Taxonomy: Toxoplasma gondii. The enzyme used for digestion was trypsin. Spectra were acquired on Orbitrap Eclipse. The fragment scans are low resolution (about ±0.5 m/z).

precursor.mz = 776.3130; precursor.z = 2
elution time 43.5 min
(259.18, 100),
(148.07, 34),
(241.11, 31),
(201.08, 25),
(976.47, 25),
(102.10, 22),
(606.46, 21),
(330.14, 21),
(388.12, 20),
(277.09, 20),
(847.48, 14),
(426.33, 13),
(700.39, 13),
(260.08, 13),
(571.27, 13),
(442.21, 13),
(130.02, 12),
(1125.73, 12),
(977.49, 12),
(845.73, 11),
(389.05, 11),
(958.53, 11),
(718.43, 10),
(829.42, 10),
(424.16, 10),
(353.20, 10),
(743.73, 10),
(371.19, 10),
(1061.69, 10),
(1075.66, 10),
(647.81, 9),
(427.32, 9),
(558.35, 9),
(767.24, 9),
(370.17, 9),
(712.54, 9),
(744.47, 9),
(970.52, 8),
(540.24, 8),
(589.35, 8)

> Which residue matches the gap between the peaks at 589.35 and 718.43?
Observed 129.08, residue mass 129.04, matched to glutamate (E).

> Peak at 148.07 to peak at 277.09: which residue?
That is a gap of 129.02, so it matches glutamate (E) (residue mass 129.04).

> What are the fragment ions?
  148.07 y1
  277.09 y2
  589.35 b6
  718.43 b7
  847.48 b8
  976.47 b9
  1075.66 b10
  130.02 y1-H2O
  259.18 y2-H2O
  388.12 y3-H2O
  558.35 y5-H2O
  371.19 b4-H2O
  442.21 b5-H2O
  571.27 b6-H2O
  700.39 b7-H2O
  829.42 b8-H2O
  958.53 b9-H2O
  102.10 a1
  767.24 parent-H2O(2+)
  977.49 b9 M+1

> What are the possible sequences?
ESATAEEEEVAEEE
Estimated confidence: very strong

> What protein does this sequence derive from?
Dense granule protein 5 (GRA5, Q07828), residues 107 to 120.

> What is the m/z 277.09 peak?
The ion y2 gives the peak at m/z 277.09; it corresponds to the last 2 residues (EE), charge 1+.

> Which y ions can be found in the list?
y1 and y2.

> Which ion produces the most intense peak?
m/z 259.18 corresponds to y2-H2O, i.e. the last 2 residues (EE), charge 1+ after loss of water.